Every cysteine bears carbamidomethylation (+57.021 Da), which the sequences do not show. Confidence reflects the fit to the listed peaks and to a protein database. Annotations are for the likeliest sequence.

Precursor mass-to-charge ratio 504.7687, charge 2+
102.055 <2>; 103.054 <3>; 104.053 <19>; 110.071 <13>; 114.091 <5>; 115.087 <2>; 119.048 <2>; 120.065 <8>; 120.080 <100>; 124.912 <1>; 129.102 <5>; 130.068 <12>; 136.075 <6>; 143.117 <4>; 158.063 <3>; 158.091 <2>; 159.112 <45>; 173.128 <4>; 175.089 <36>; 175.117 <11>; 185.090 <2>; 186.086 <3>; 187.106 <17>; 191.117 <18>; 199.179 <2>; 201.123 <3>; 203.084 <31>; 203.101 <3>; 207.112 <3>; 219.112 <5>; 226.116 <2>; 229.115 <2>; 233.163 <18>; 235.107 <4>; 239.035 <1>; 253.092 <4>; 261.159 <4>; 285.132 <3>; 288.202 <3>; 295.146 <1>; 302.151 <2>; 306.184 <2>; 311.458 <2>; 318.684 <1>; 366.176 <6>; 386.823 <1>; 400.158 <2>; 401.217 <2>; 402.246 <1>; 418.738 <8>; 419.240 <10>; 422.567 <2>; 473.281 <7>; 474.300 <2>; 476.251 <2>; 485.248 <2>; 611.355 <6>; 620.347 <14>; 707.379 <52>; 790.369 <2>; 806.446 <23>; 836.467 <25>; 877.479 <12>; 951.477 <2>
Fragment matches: 175.117 -> y1 | 288.202 -> y2 | 402.246 -> y3 | 473.281 -> y4 | 620.347 -> y5 | 707.379 -> y6 | 806.446 -> y7 | 877.479 -> y8 | 203.084 -> b2 | 302.151 -> b3 | 158.091 -> y1-NH3 | 175.089 -> a2 | 159.112 -> int VS-CO | 186.086 -> int AN | 187.106 -> int VS | 191.117 -> int FA-CO | 207.112 -> int SF-CO | 219.112 -> int FA | 235.107 -> int SF | 104.053 -> imm(M) | 120.080 -> imm(F)
Call: MAVSFANLR (firm)
Modified residues: none
Elemental formula: C44H73N13O12S
Calculated mass: 1007.5222 Da
Precursor error: +0.6 ppm
Matched intensity: 68%
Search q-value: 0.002
Order taken from the database: none

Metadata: Digestion: trypsin. Source instrument: Q Exactive. Peaks come from MaxQuant's processed lists, in which most multiply charged fragments are given as 1+.